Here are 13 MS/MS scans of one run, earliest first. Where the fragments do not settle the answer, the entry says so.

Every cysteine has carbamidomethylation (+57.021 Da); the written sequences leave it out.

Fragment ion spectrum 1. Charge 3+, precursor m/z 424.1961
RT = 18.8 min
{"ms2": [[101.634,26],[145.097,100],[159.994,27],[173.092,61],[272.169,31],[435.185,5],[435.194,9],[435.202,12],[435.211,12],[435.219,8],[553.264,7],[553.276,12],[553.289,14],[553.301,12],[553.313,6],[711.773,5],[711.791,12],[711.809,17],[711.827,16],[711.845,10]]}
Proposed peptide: TAETSNNSGHPR
Certainty: 0.60
Peak labels: a2+ (145.097) | b2+ (173.092) | y2+ (272.169) | y5+ (553.289)

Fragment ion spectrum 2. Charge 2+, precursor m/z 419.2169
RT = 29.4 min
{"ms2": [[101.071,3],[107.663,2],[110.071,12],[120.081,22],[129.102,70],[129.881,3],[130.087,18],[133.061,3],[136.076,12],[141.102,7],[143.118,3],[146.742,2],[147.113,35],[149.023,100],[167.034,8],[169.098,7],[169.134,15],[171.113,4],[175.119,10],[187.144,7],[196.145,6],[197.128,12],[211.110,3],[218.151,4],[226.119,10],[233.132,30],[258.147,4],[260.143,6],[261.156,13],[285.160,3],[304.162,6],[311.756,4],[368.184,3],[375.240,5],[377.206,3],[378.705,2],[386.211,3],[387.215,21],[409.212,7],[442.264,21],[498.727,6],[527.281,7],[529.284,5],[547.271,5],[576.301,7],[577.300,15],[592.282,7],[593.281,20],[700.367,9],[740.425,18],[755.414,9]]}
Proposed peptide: not identified

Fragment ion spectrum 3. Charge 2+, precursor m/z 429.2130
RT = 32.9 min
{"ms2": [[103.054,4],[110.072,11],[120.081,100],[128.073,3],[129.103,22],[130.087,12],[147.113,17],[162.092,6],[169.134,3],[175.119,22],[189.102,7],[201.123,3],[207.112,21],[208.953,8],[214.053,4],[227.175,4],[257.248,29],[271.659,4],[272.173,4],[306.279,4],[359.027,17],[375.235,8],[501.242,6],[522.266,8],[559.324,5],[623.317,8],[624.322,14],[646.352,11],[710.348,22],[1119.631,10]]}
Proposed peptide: FSTM[Oxidation]TVR
Certainty: 0.95
Precursor error: +0.2 ppm
Bond coverage: 5 of 6
Species: Drosophila melanogaster
Peak labels: imm F (120.081) | y1+ (175.119) | int TV (201.123) | a2+ (207.112) | y3+ (375.235) | y4+ (522.266) | y5+ (623.317) | y6-CH4SO+ (646.352) | y6+ (710.348)

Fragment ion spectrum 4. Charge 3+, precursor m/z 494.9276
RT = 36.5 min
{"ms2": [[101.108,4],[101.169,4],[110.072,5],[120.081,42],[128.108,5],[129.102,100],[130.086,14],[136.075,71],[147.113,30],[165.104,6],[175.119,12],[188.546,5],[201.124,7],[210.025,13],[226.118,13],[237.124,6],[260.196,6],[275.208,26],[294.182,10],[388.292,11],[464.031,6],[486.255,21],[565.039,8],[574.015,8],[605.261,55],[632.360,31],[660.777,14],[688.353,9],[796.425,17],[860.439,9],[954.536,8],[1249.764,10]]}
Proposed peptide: none found

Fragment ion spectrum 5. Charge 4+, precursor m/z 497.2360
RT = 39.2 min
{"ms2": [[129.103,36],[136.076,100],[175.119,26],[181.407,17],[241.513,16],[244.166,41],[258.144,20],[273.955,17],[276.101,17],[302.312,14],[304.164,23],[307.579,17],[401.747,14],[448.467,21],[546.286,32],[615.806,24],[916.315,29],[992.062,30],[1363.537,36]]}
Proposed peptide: KETSYSVDKCNQELER
Certainty: 0.90
Precursor error: -0.6 ppm
Bond coverage: 4 of 15
Peak labels: imm Y (136.076) | y1+ (175.119) | b2+ (258.144) | y2+ (304.164) | y4+ (546.286)

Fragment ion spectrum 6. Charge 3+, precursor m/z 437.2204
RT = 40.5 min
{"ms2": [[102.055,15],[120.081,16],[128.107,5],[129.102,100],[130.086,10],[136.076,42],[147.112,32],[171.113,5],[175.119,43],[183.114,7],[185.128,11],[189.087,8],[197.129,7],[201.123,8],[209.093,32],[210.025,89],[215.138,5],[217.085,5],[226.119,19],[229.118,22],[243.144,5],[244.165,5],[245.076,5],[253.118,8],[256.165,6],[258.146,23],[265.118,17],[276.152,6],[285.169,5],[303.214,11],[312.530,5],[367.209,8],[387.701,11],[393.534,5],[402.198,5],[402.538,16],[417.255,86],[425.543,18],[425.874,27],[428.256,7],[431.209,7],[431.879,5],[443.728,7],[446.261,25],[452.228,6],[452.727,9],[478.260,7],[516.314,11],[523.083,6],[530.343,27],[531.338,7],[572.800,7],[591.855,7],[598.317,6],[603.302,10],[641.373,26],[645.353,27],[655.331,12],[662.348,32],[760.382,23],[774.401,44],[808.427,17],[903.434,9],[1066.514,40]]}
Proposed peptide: no peptide assigned

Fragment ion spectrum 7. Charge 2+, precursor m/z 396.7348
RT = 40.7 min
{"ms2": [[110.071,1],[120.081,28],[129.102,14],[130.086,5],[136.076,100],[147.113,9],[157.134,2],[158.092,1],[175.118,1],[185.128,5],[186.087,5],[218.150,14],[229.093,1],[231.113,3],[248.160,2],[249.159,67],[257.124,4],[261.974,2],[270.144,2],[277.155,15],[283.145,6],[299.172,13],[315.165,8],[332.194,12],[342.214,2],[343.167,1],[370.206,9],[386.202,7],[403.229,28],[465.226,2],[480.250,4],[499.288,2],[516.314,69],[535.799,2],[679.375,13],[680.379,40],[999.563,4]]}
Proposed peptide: LYLANAK
Certainty: 0.98
Precursor error: +1.1 ppm
Bond coverage: 6 of 6
Species: Drosophila melanogaster
Peak labels: y1-H2O+ (129.102) | y1-NH3+ (130.086) | imm Y (136.076) | y1+ (147.113) | int LA-CO (157.134) | int AN-CO (158.092) | int LA (185.128) | int AN (186.087) | y2+ (218.150) | a2+ (249.159) | int ANA (257.124) | b2+ (277.155) | int LAN (299.172) | y3-NH3+ (315.165) | y3+ (332.194) | int LANA (370.206) | y4-NH3+ (386.202) | y4+ (403.229) | y5-NH3+ (499.288) | y5+ (516.314) | y6+ (679.375)

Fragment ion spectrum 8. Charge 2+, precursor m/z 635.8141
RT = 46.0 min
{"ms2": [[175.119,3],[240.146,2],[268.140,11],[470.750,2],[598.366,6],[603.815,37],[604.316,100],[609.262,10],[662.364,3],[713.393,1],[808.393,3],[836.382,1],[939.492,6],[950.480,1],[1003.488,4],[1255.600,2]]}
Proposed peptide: [Gln->pyro-Glu]-QRPEDQVLM[Oxidation]R
Certainty: 0.90
Precursor error: +0.1 ppm
Bond coverage: 4 of 9
Species: Drosophila melanogaster
Peak labels: y1+ (175.119) | a2+ (240.146) | b2+ (268.140) | y5-CH4SO+ (598.366) | parent-CH4SO++ (603.815) | b5+ (609.262) | y5+ (662.364) | y6-CH4SO+ (713.393) | a7+ (808.393) | b7+ (836.382) | y8-CH4SO+ (939.492) | y8+ (1003.488)

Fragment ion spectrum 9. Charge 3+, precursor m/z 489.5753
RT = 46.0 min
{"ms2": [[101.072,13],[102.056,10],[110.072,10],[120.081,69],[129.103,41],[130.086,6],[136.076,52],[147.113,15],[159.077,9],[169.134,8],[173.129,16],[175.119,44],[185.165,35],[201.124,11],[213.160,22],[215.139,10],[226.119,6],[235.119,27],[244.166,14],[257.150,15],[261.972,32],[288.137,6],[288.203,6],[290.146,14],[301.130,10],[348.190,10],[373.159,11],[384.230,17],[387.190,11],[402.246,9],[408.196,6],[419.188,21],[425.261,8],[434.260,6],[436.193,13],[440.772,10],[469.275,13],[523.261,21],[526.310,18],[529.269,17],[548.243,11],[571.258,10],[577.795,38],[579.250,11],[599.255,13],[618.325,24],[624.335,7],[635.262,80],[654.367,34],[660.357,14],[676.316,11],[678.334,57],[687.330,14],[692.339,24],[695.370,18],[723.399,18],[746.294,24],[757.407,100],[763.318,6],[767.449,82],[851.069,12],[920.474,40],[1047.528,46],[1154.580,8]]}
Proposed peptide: VKELSFQSEEDR
Certainty: 0.85
Precursor error: -0.6 ppm
Bond coverage: 5 of 11
Peak labels: imm Q (101.072) | imm E (102.056) | imm F (120.081) | y1+ (175.119) | y2+ (290.146) | y6-H2O++ (373.159) | y3+ (419.188) | y5+ (635.262) | y6-NH3+ (746.294) | y6+ (763.318)
Further peaks fit a co-eluting peptide: ISNPHYPPEISSK (3+), giving y1+ (147.113) | b2+ (201.124) | y4+ (434.260) | y6+ (660.357) | y7+ (757.407) | y8+ (920.474) | y10+ (1154.580)

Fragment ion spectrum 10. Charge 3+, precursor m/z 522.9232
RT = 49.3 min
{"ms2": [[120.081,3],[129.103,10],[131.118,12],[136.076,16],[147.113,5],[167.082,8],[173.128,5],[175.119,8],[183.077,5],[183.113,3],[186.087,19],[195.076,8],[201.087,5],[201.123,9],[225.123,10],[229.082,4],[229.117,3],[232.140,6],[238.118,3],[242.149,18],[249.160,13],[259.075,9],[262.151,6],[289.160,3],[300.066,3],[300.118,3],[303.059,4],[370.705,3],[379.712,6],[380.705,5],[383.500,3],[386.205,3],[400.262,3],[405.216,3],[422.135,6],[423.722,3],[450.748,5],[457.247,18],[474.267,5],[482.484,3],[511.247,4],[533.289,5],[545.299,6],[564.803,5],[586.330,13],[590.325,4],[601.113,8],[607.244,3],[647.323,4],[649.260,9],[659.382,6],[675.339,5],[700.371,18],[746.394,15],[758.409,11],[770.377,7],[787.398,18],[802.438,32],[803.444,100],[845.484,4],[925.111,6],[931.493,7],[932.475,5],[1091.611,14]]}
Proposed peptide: QM[Oxidation]YLDLSNGERPK
Certainty: 0.98
Precursor error: -1.9 ppm
Bond coverage: 7 of 12
Species: Drosophila melanogaster
Peak labels: y1-H2O+ (129.103) | imm Y (136.076) | y1+ (147.113) | b2-NH3+ (259.075) | y3+ (400.262) | b3-NH3+ (422.135) | y8++ (450.748) | y10++ (564.803) | y5+ (586.330) | b5-H2O+ (649.260) | y6+ (700.371) | y7-NH3+ (770.377) | y7+ (787.398)
Further peaks fit a co-eluting peptide: IQGSLALEGR (2+), giving y1+ (175.119) | y2+ (232.140) | b2+ (242.149) | b4+ (386.205) | y4+ (474.267) | y5+ (545.299) | y8+ (802.438)

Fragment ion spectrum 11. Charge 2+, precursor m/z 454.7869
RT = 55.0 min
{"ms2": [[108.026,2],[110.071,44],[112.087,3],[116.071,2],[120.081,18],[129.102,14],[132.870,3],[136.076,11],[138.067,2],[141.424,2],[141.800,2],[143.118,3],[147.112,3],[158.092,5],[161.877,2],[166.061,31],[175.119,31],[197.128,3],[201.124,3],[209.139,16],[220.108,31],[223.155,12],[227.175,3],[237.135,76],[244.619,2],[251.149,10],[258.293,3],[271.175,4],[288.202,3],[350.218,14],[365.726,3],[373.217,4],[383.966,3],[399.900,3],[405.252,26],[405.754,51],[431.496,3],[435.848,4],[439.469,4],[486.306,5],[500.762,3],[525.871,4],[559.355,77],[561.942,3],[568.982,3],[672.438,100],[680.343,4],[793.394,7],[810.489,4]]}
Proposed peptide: VHISAILR
Certainty: 0.85
Precursor error: -1.2 ppm
Bond coverage: 5 of 7
Species: Drosophila melanogaster
Peak labels: imm H (110.071) | imm R-NH3 (112.087) | y1-NH3+ (158.092) | y1+ (175.119) | int IS (201.124) | a2+ (209.139) | int HI-CO (223.155) | int IL (227.175) | b2+ (237.135) | int HI (251.149) | y2-NH3+ (271.175) | y2+ (288.202) | b3+ (350.218) | y7++ (405.252) | y5+ (559.355) | y6+ (672.438)

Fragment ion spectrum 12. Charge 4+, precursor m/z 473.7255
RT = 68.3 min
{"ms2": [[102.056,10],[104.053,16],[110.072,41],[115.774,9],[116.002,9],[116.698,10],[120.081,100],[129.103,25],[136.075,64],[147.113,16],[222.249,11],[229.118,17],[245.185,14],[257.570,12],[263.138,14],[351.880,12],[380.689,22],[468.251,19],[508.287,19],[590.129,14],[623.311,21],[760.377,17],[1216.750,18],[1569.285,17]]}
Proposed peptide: KQSFEMAFYHDGIYR
Certainty: 0.60
Peak labels: imm E (102.056) | imm M (104.053) | imm H (110.072) | imm F (120.081) | imm Y (136.075) | y6++ (380.689) | y4+ (508.287) | y5+ (623.311) | y6+ (760.377)

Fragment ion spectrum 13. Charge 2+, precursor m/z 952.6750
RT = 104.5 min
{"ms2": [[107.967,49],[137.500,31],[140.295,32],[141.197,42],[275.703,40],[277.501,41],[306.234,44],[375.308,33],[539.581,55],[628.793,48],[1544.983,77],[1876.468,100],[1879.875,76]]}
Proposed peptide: no reliable match

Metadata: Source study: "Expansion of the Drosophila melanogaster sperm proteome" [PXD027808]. Sample: Drosophila melanogaster. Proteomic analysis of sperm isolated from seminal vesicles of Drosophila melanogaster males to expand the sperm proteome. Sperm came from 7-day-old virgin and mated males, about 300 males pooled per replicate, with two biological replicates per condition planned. Sample details: strain: w1118; material: sperm from seminal vesicles; time: 7 days old; medium: cornmeal medium. The digest was prepared with trypsin. Data were collected on Q Exactive.